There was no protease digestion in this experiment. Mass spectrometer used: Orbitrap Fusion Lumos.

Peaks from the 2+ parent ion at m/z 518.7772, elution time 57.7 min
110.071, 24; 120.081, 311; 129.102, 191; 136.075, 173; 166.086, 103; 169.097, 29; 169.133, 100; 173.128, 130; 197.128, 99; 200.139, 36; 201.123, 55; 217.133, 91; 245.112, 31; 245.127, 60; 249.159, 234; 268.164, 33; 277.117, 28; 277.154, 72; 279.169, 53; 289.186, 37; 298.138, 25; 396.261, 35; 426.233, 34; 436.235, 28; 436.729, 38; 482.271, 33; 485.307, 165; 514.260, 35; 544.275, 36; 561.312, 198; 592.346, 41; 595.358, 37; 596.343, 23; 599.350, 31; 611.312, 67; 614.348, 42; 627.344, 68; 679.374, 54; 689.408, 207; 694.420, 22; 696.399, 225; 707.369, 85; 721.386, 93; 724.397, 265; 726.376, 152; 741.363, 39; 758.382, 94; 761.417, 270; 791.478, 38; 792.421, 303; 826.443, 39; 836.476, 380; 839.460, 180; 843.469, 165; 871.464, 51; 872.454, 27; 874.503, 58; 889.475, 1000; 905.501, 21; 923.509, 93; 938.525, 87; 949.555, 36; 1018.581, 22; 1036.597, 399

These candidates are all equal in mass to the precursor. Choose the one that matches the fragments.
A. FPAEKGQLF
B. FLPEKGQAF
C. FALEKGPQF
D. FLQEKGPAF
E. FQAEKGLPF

Option A. Matching b and y ions: 10 for A, 4 for B, 4 for C, 4 for D and 5 for E.

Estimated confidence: high
Peak annotations: 120.08: imm. F, 166.09: y1, 217.13: a2, 245.13: b2, 279.17: y2, 298.14: internal PAE, 426.23: internal PAEK, 436.24: b8++, 436.73: y8-NH3++, 592.35: y5, 611.31: internal PAEKGQ, 721.39: y6, 758.38: b7, 792.42: y7, 843.47: a8, 871.46: b8, 872.45: y8-NH3, 889.48: y8